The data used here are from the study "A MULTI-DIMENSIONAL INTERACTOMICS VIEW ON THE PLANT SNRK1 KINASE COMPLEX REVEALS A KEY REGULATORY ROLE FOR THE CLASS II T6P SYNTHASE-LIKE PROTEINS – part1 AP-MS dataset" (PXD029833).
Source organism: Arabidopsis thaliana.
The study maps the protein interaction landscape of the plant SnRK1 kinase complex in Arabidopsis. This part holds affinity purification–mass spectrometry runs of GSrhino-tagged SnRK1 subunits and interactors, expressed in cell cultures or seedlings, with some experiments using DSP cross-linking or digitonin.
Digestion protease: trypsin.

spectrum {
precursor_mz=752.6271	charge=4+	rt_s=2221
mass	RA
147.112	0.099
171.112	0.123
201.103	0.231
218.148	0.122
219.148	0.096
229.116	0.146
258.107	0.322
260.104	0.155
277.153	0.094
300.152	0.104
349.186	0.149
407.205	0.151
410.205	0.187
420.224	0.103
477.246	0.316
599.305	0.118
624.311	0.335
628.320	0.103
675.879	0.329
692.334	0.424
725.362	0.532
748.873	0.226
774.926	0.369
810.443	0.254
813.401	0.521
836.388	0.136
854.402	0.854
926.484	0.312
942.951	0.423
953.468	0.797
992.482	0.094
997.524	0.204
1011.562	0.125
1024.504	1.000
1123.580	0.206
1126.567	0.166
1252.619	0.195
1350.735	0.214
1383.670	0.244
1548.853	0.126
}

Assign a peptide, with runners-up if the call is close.
IKEEQGQIAEAADLMQEVAVETFGAMAK [firm]

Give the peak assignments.
147.11,y_1
171.11,int VA
218.15,y_2
229.12,int DL
258.11,int EQ
260.10,int MQ
300.15,int ADL
349.19,y_3
407.21,b_7(2+)
420.22,y_4
477.25,y_5
599.31,b_11(2+)
624.31,y_6
628.32,b_5
692.33,b_13(2+)
725.36,y_7
748.87,b_14(2+)
813.40,b_7
836.39,y_8-H2O
854.40,y_8
926.48,b_8
942.95,b_17(2+)
953.47,y_9
992.48,b_18(2+)
997.52,b_9
1024.50,y_10
1123.58,y_11
1126.57,b_10
1252.62,y_12
1383.67,b_13

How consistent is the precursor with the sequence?
m/z (calc) = 752.6242; error = +3.8 ppm.